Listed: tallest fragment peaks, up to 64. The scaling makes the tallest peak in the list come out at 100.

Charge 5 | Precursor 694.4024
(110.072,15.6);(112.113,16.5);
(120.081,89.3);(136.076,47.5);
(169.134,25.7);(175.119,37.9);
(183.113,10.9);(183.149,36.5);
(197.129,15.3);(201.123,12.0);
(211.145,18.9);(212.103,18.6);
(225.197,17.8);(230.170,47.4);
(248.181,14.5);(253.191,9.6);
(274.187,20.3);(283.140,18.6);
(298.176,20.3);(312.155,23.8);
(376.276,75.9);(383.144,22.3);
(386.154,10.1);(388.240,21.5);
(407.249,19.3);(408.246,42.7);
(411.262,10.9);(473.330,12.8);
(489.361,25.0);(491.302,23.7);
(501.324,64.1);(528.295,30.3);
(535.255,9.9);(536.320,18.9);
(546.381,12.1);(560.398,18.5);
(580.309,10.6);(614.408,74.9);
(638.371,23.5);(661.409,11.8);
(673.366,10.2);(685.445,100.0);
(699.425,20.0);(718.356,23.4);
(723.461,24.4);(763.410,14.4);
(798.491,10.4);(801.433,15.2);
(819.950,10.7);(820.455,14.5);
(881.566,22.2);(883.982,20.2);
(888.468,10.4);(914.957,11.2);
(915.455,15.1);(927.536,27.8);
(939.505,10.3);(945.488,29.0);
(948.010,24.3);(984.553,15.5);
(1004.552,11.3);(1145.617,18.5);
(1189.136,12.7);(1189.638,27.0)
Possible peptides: {"[TMT6plex]-SALIAPVPISPNAIQQIVNRGDTFSIFLTR": 0.99}
Chemical formula: C155[13C]4H260N41[15N]O44 | Intensity explained: 46% | Bond coverage: 15 of 29 | Measured neutral mass: 3466.976 Da | Residues whose order the peaks leave open: S1-A2, P6-V7, P8-I9, P11-A13, V18-D22, T23-I26, F27-T29
Peak annotations:
120.081,immonium F
175.119,y1
230.170,tag ion
283.140,int. PNA
298.176,int. PIS
388.240,b2
473.330,a3
501.324,b3
536.320,y4
580.309,int. PISPNA
614.408,b4
685.445,b5
763.410,y13++
819.950,y14++
820.455,y14++ isotope
881.566,b7
883.982,y15++
939.505,y16-NH3++
948.010,y16++
984.553,y8
1004.552,y17++
1145.617,y20++
1189.136,y21++
1189.638,y21++ isotope

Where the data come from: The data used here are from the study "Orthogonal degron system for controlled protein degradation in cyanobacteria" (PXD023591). The sample analysed here came from Synechococcus elongatus PCC 7942 = FACHB-805. The sample: strain: PCC 7942; method: TMT labelling, nanoLC-MS/MS Q Exactive HF-X, HCD DDA; mixed conditions: uninduced, 2 h induced, 4 h induced degron system (3 replicates each). Enzyme used for proteolysis: trypsin.